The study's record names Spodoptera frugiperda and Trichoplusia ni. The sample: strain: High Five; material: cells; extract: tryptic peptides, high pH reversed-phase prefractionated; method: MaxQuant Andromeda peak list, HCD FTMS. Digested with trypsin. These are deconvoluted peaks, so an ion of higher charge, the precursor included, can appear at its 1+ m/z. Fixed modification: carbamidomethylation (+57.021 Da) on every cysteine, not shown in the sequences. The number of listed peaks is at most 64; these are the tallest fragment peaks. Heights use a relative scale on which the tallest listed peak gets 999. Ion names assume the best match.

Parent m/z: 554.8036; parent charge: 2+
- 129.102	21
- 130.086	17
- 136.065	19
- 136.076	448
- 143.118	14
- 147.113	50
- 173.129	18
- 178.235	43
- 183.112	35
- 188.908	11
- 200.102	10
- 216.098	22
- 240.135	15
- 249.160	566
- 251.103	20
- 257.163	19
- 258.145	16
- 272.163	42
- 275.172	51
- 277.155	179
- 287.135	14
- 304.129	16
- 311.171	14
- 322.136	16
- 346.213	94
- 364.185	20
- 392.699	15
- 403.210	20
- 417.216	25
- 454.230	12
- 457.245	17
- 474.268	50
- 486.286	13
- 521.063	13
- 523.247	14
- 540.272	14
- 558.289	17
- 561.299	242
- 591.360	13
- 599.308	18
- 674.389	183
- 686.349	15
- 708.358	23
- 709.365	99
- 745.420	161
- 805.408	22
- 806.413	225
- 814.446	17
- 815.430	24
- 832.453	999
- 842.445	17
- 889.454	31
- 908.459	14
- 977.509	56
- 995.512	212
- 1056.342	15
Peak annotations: y_1 at 147.113 | y_2 at 275.172 | y_3 at 346.213 | y_4 at 474.268 | y_5 at 561.299 | y_6 at 674.389 | y_7 at 745.420 | y_8 at 832.453 | y_9 at 995.512 | b_2 at 277.155 | b_3 at 364.185 | y_1-H2O at 129.102 | y_1-NH3 at 130.086 | y_2-H2O at 257.163 | y_2-NH3 at 258.145 | y_4-NH3 at 457.245 | y_8-H2O at 814.446 | y_8-NH3 at 815.430 | y_9-H2O at 977.509 | b_4-H2O at 417.216 | a_2 at 249.160 | internal QA at 200.102 | internal SQ at 216.098 | internal YS at 251.103 | internal SAL at 272.163 | internal SQA at 287.135 | imm. Y at 136.076
Peptide matches:
- LYSALSQAQK	almost certain
Precursor mass error: +0.2 ppm; Bonds covered: 9 of 9; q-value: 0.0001; Measured neutral mass: 1107.593 Da; Order not shown by the fragments: none